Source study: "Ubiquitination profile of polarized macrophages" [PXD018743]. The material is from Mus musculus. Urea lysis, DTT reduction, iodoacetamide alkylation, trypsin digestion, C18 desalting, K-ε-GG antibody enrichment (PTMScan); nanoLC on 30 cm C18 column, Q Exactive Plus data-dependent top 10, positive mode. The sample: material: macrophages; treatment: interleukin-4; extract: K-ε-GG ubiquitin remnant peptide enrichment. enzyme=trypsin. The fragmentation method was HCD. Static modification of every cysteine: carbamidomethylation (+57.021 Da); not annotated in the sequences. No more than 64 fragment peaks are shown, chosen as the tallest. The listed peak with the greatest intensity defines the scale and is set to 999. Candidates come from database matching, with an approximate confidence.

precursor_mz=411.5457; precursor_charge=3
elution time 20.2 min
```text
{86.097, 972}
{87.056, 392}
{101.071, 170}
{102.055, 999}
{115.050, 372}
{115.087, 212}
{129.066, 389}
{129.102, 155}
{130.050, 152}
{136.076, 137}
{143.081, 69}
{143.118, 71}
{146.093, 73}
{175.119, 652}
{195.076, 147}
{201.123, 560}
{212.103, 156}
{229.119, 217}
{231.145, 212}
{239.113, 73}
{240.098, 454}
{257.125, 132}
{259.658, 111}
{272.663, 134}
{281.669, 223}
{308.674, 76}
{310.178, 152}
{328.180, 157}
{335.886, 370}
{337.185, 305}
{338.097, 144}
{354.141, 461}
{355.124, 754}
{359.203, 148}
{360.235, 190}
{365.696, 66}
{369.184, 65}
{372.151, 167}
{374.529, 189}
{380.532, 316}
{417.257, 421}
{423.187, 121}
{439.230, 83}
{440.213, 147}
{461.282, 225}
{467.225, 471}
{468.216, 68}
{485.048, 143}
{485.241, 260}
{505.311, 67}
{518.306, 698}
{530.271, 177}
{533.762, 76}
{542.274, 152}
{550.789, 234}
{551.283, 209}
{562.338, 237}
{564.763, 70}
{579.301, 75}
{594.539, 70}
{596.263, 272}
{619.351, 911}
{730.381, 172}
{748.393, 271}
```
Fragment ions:
- y1 +R, 175.119
- y2 +K(+114.04), 417.257
- y3 +T, 518.306
- y3 2+, 259.658
- y4 +T, 619.351
- y4 2+, 310.178
- y5 +E, 748.393
- b2 +QQ, 257.125
- b3 +D, 372.151
- b4 +L, 485.241
- y5-H2O, 730.381
- y5-H2O 2+, 365.696
- b2-H2O, 239.113
- b2-NH3, 240.098
- b3-H2O, 354.141
- b3-NH3, 355.124
- b4-H2O, 467.225
- b5-H2O, 596.263
- a1, 101.071
- DL-CO internal, 201.123
- DL internal, 229.119
- immonium L/I, 86.097
- immonium E, 102.055
Best match: QQDLETTK(+114.04)R (prob. 99%)
Modified residues: a diglycine remnant of ubiquitin on K8
Calculated monoisotopic mass: 1231.6157 Da
Precursor error: -0.3 ppm
Explained intensity: 57%
Backbone bonds with an ion: 7 of 8
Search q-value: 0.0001
Organism: Mus musculus
Observed mass: 1231.615 Da
Stretches of unproven order: none